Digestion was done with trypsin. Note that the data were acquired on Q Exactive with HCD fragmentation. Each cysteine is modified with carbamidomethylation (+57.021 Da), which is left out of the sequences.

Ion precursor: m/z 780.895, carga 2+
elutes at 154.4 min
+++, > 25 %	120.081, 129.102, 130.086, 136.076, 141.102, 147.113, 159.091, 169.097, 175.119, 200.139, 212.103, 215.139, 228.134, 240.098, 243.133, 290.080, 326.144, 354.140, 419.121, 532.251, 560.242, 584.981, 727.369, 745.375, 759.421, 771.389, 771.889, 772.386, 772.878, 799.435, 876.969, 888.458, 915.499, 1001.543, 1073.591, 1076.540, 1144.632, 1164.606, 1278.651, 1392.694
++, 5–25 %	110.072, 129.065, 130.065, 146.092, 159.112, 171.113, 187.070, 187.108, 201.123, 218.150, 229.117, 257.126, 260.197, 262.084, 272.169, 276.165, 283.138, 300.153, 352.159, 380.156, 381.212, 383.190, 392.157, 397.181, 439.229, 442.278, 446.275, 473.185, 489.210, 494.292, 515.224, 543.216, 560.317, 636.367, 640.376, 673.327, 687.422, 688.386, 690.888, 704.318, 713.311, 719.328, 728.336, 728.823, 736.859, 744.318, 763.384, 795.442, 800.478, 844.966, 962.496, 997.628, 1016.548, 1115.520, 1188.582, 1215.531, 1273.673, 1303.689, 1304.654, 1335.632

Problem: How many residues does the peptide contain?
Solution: 13 amino acid residues.

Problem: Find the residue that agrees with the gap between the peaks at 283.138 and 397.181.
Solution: Gap of 114.043 observed, consistent with residue mass 114.043 for asparagine (N).

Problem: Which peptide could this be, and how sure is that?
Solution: APNNYIEAQNWLK
Confidence: 0.99

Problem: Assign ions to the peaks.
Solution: y1-18 (129.102), y1-17 (130.086), immonium Y (136.076), a2 (141.102), y1 (147.113), immonium W (159.091), b2 (169.097), y2 (260.197), b3 (283.138), PNN internal (326.144), b4-17 (380.156), NNY internal (392.157), b4 (397.181), y3 (446.275), PNNY internal (489.210), a5 (532.251), b5-17 (543.216), b5 (560.242), y4 (560.317), b6 (673.327), y5 (688.386), y12-17^2 (736.859), y12^2 (745.375), y6 (759.421), precursor-18^2 (771.889), precursor-17^2 (772.386), y7 (888.458), y8 (1001.543), b10 (1115.520), y9 (1164.606), y10 (1278.651), y11 (1392.694)

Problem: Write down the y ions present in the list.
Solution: y1, y2, y3, y4, y5, y6, y7, y8, y9, y10, y11 and y12.